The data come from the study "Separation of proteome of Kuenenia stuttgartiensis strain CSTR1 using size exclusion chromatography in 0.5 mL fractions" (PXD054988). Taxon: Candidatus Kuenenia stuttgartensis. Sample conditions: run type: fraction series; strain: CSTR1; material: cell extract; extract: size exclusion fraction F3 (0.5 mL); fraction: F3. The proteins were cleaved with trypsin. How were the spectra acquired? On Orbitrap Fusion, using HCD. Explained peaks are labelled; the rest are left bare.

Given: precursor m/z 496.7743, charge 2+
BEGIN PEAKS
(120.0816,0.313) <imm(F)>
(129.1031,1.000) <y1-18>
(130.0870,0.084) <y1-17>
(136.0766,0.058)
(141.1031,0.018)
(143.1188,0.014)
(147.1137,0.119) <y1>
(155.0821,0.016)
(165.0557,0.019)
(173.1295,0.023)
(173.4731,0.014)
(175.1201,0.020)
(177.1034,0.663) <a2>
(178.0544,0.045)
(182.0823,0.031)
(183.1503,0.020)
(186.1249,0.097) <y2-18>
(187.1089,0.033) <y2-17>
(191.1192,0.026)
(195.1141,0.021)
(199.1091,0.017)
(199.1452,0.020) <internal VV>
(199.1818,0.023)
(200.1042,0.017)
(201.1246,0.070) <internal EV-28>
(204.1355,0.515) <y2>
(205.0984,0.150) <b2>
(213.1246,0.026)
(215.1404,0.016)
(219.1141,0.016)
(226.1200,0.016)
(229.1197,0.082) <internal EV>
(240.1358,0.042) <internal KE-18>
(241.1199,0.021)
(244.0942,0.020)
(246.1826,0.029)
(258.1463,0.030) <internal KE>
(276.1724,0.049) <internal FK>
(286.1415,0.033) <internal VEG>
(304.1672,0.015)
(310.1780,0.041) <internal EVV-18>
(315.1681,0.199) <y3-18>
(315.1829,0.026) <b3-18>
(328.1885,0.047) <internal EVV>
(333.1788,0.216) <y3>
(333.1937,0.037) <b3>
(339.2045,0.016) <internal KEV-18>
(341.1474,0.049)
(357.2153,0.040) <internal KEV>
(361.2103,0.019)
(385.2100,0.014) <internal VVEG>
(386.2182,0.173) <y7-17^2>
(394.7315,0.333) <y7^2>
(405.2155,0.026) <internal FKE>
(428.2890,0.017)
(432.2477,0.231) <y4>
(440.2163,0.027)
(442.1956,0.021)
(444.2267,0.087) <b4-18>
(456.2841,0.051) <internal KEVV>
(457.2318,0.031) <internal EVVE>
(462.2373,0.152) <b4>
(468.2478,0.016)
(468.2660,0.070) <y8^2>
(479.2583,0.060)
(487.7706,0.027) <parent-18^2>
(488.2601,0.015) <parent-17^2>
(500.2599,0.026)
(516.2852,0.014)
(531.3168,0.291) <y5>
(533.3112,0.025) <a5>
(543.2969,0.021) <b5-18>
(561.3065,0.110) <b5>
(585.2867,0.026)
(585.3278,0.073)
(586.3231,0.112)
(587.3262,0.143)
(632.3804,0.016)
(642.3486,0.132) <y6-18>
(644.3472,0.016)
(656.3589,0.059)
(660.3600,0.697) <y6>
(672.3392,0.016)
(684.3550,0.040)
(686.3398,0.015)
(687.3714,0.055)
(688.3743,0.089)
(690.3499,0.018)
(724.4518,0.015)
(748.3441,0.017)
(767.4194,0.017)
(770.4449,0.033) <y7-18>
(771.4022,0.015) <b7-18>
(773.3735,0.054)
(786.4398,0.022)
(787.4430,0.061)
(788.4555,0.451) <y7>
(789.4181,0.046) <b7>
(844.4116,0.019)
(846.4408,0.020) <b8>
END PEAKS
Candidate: GFKEVVEGK [0.99]
Molecular formula: C45H73N11O14
Share of listed intensity explained: 81%
Protein match: ATP synthase subunit beta (atpD, Q1Q3H0)
Order not fixed by the main ion series: none